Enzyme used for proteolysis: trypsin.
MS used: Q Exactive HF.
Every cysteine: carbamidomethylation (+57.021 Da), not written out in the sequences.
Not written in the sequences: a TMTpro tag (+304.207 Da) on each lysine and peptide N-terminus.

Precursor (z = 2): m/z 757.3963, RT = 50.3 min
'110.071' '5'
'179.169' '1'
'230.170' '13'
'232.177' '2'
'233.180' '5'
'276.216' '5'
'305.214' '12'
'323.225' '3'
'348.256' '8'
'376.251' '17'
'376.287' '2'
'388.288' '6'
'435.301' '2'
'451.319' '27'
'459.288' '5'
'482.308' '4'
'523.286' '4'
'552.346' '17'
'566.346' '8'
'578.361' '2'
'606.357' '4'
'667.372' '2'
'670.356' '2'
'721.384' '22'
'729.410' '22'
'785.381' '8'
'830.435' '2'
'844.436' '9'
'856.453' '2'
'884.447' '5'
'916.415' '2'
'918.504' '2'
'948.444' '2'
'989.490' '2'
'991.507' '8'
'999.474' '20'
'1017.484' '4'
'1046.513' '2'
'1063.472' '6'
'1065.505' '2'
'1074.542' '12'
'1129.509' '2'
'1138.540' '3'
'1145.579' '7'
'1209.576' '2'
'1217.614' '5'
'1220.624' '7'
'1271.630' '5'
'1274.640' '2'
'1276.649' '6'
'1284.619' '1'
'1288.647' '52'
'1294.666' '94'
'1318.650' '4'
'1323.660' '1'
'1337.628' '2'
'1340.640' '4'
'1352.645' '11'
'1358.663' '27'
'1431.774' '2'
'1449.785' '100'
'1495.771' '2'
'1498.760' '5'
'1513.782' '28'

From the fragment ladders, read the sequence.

The neutral mass is 1512.778 Da for the 2+ precursor at m/z 757.3963.

y series, read from the C-terminus, starting from water plus a proton (19.018):
y1 451.319: +432.301 = K(+304.21)
y2 566.346: +115.027 = D
y3 729.410: +163.064 = Y
y4 844.436: +115.026 = D
y5 991.507: +147.071 = F
y6 1138.540: +147.033 = M(+15.99)
Step from the final y ion to the whole peptide (MH+): 375.25 = A with the terminal +304.21

The b series is read from the N-terminus and starts from a proton (1.007):
b1 376.251: +375.244 = A with the terminal +304.21
b2 523.286: +147.035 = M(+15.99)
b3 670.356: +147.070 = F
b4 785.381: +115.025 = D
b5 948.444: +163.063 = Y
b6 1063.472: +115.028 = D
From: last b ion; to: whole peptide (MH+ - H2O); difference: 432.30 = K(+304.21)

AM[Oxidation]FDYDK matches; calculated mass 1512.778 Da.

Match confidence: 99%
Annotation: 451.32 = y1 | 566.35 = y2 | 729.41 = y3 | 844.44 = y4 | 991.51 = y5 | 1138.54 = y6 | 376.25 = b1 | 523.29 = b2 | 670.36 = b3 | 785.38 = b4 | 948.44 = b5 | 1063.47 = b6 | 1074.54 = y6-CH4SO | 459.29 = b2-CH4SO | 606.36 = b3-CH4SO | 721.38 = b4-CH4SO | 884.45 = b5-CH4SO | 999.47 = b6-CH4SO | 348.26 = a1 | 1513.78 = precursor | 305.21 = tag ion